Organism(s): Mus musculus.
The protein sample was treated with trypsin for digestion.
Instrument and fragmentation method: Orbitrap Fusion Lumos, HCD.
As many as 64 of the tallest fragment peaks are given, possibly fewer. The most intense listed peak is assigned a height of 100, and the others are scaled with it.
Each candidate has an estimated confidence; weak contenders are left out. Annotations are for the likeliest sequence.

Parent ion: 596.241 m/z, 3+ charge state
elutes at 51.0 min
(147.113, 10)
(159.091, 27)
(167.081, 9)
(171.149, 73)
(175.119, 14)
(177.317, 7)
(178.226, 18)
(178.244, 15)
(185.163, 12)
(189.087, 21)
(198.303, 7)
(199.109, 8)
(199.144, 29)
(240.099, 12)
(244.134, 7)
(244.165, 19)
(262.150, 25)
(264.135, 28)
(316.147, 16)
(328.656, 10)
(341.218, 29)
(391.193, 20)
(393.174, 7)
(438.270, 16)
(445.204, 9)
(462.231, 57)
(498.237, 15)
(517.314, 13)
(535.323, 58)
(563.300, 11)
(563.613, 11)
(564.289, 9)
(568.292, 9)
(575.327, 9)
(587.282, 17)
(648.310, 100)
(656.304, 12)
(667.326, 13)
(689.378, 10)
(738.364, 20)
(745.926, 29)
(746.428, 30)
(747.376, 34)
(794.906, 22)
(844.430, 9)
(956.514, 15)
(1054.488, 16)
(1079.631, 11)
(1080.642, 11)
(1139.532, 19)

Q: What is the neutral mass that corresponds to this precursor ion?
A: 1785.701 Da. Working: subtract the proton mass 1.00728 from the m/z, then multiply by 3.

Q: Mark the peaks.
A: 175.119 y1 +R, 262.150 y2 +S, 391.193 y3 +E, 462.231 y4 +A, 648.310 y5 +W, 747.376 y6 +V, 189.087 b2 +ST, 445.204 y4-NH3, 316.147 y5-NH3^2+, 1139.532 y10-H3PO4, 667.326 y12-H3PO4^2+, 159.091 imm. W

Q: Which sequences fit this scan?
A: STS(ph)PPPS(ph)PEVWAESR
Posterior probability: 0.95

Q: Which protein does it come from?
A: Dematin (Dmtn, Q9WV69), residues 90 to 104.